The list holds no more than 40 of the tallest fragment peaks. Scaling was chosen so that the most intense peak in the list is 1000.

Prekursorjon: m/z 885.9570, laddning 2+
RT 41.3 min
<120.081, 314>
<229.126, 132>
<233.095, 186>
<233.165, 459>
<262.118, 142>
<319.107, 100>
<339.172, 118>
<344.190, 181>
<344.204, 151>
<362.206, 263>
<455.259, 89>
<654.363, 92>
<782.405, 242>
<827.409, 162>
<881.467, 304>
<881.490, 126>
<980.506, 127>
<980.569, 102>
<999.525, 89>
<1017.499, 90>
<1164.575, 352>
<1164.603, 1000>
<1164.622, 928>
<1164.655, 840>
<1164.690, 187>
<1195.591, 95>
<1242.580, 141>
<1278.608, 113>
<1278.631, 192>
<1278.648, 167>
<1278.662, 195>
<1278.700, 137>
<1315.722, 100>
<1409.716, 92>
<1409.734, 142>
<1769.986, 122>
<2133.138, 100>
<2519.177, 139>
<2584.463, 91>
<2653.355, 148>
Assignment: FITMNPSVVQRAFGGF
Posterior probability: 90%
Next best: none
Elemental formula: C82H123N21O21S
Calculated mass: 1769.8923 Da
Mass error: +4.0 ppm
Intensity explained: 37%
Cleavages seen: 6 of 15
Protein: CMP-N-acetylneuraminate-poly-alpha-2,8-sialyltransferase (ST8SIA4, Q92187)
Residues: 187-202
Species: Homo sapiens
Neutral mass: 1769.899 Da
Residues the ladder does not order: F1-T3, P6-S7, Q10-F16
Annotation: y11 = 1164.622; a2 = 233.165; Imm-F = 120.081; y8 = 881.467; b3 = 362.206; y7 = 782.405; y12 = 1278.662; b3-H2O = 344.190; y3-H2O = 262.118; y9 = 980.506; y13 = 1409.716

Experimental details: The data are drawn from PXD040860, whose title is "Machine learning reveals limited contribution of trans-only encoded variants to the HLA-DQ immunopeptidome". Species of origin: Homo sapiens. Conditions of this sample: run type: fraction series; strain: IHW09013; material: HLA-homozygous B lymphoblastoid cells; medium: RPMI with 15% fetal bovine serum and sodium pyruvate; extract: HLA-DQ-bound peptides (SPVL3 antibody affinity eluate); fraction: RP-HPLC fraction 27. Undigested sample; no protease applied. Acquired on TripleTOF 5600.